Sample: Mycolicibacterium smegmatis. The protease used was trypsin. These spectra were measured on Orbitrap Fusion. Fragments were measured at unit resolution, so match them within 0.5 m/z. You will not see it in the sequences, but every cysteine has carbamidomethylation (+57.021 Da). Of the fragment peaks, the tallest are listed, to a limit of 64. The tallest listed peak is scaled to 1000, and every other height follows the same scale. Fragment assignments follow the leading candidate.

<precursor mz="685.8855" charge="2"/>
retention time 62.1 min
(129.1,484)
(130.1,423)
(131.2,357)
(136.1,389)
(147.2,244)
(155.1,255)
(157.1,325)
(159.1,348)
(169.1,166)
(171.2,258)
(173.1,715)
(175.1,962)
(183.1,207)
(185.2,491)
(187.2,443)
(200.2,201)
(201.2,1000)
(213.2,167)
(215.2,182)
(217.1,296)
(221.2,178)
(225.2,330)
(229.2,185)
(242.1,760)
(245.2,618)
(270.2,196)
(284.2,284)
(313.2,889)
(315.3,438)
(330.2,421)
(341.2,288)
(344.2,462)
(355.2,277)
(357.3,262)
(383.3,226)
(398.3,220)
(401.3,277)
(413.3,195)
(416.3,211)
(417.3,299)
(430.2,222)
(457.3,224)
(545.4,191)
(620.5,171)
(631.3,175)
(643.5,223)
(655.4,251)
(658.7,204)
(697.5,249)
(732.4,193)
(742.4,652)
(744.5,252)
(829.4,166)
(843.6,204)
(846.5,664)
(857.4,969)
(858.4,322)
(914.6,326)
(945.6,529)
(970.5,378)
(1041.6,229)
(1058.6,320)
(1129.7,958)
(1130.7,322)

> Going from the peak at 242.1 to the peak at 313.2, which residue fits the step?
The residue matching the gap of 71.1 is alanine (A), residue mass 71.0.

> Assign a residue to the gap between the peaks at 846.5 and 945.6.
The distance between the peaks is 99.1, which fits the residue mass of valine (V), 99.1.

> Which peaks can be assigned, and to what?
y1 +R: 175.1
y3 +LE: 417.3
y5 +VD: 631.3
y6 +T: 732.4
y7 +N: 846.5
y8 +V: 945.6
y9 +L: 1058.6
y10 +A: 1129.7
b2 +IQ: 242.1
b3 +A: 313.2
y1-H2O: 157.1
y7-NH3: 829.4
y9-NH3: 1041.6
b2-NH3: 225.2
a4: 398.3
y10 M+1: 1130.7

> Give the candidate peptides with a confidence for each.
- IQALVNTVDLER	near certain